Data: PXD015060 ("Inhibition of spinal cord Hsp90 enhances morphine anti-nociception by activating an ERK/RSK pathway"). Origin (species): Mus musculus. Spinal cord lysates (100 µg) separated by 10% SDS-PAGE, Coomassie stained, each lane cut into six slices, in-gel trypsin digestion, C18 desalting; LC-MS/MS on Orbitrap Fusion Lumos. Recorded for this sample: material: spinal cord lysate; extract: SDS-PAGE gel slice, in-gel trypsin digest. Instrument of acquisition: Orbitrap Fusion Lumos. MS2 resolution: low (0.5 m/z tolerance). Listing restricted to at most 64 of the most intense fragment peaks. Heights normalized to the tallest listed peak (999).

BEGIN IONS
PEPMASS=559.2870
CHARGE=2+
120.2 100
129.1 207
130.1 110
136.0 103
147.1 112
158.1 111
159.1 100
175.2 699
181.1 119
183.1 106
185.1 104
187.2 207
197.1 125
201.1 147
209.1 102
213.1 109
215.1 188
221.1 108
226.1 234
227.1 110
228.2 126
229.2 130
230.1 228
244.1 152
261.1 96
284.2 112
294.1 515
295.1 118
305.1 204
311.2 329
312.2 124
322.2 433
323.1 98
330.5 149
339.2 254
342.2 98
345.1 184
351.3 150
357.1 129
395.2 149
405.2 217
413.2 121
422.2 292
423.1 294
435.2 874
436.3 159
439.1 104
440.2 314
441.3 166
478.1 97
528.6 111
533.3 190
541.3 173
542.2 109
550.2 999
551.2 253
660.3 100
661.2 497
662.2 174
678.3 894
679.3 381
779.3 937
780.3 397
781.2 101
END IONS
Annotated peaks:
ion	m/z
y1	175.2
y2	322.2
y3	435.2
y5	678.3
y6	779.3
b2	226.1
b3	339.2
b4	440.2
y1-NH3	158.1
y2-NH3	305.1
y4-NH3	533.3
y5-H2O	660.3
b2-NH3	209.1
b4-H2O	422.2
b4-NH3	423.1
a3	311.2
y3 iso1	436.3
y5 iso1	679.3
y6 iso1	780.3
ID: (-nh3)-QNLTQDLFR (near certain)
Modified residues: ammonia loss on the N-terminus | Elemental formula: C49H76N14O16 | Theoretical neutral mass: 1116.5564 Da | Bonds covered: 6 of 8 | Species: Mus musculus | Precursor neutral mass: 1116.559 Da